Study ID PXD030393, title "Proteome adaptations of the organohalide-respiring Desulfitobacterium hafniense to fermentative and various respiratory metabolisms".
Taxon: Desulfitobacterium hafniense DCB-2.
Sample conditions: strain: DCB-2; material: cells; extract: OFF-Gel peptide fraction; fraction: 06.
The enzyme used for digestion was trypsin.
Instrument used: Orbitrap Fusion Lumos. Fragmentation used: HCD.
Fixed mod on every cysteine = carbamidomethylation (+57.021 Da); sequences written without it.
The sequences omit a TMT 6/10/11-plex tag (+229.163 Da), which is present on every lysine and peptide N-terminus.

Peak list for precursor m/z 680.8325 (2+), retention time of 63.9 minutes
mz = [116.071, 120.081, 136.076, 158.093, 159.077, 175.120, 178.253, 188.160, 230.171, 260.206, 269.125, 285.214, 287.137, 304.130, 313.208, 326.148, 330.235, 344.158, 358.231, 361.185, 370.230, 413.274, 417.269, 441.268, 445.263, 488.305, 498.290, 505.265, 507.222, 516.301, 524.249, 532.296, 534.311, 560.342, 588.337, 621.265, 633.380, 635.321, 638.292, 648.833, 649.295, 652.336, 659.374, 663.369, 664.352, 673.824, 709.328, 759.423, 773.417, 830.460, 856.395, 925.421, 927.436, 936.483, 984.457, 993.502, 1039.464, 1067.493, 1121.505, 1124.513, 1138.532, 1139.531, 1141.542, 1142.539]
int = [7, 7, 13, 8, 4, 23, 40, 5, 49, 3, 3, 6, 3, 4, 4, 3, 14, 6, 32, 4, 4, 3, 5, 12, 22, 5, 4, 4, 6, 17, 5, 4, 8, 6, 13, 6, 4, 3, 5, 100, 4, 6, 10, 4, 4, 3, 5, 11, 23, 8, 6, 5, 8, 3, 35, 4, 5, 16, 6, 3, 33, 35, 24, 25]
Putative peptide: M[Oxidation]GAFANYGER, firm, 99%
Mods: oxidation on M1
Molecular formula: C56[13C]4H90N15[15N]O18S
Explained intensity: 48%
Bonds covered: 8 of 9
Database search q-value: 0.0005
Protein: Citrate lyase alpha chain (Dhaf_4206, B8FTX1)
Measured neutral mass: 1359.650 Da
Specificity: one end was not made by the enzyme
Residues whose order the peaks leave open: G8-E9
Assignments:
m/z 120.081: F immonium
m/z 136.076: Y immonium
m/z 158.093: y1-17
m/z 175.120: y1
m/z 230.171: whole tag
m/z 287.137: y2-17
m/z 344.158: y3-17
m/z 361.185: y3
m/z 370.230: b2-64
m/z 441.268: b3-64
m/z 505.265: b3
m/z 507.222: y4-17
m/z 524.249: y4
m/z 588.337: b4-64
m/z 621.265: y5-17
m/z 638.292: y5
m/z 648.833: p-64^2+
m/z 652.336: b4
m/z 659.374: b5-64
m/z 709.328: y6
m/z 773.417: b6-64
m/z 856.395: y7
m/z 927.436: y8
m/z 936.483: b7-64
m/z 984.457: y9
m/z 993.502: b8-64